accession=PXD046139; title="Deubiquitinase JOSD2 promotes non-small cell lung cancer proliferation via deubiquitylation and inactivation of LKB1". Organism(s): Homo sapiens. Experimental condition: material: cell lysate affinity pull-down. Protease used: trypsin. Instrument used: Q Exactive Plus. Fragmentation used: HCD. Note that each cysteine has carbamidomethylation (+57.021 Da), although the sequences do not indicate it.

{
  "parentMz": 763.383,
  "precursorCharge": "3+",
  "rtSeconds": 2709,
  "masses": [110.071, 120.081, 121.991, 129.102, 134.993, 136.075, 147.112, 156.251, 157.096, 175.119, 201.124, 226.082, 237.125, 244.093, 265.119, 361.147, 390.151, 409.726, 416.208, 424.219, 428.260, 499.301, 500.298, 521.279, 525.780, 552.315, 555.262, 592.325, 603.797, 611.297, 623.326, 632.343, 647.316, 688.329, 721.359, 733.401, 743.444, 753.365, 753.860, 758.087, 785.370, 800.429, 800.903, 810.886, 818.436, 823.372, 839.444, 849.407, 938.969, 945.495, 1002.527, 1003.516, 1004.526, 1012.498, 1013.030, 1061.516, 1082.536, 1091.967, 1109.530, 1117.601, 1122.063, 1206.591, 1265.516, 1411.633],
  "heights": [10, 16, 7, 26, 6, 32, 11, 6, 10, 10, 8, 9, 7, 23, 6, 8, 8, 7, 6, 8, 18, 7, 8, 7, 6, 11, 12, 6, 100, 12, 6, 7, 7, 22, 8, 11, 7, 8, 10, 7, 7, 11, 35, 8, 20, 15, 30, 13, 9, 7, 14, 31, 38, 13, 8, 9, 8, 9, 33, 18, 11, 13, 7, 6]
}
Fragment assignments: 147.11 y1 +K; 521.28 y4 +CTL; 721.36 y6 +EA; 849.41 y7 +Q; 1109.53 y9 +PY; 555.26 y9^2+; 1206.59 y10 +P; 603.80 y10^2+; 647.32 y11^2+ +S; 800.90 y14^2+ +PPI; 1012.50 y18^2+; 265.12 b2 +YT; 688.33 b6; 785.37 b7 +P; 1082.54 b10 +PIS; 129.10 y1-H2O; 416.21 y7-H2O^2+; 1003.52 y18-H2O^2+; 237.13 a2; 201.12 internal-IS; 424.22 internal-PPTQ; 136.08 immonium Y
Top hit: YTPPTQPPISPPYQEACTLK
Match probability: 0.99
Mods: only the fixed ones
Elemental formula: C104H158N24O32S
Backbone bonds with an ion: 10 of 19
Protein match: tRNA (cytidine(32)/guanosine(34)-2'-O)-methyltransferase (FTSJ1, Q9UET6)
Protein's organism: Homo sapiens
Precursor neutral mass: 2287.127 Da
Stretches of unproven order: Y1-T2, P3-Q6, P8-I9, P12-Y13, E15-A16, C17-L19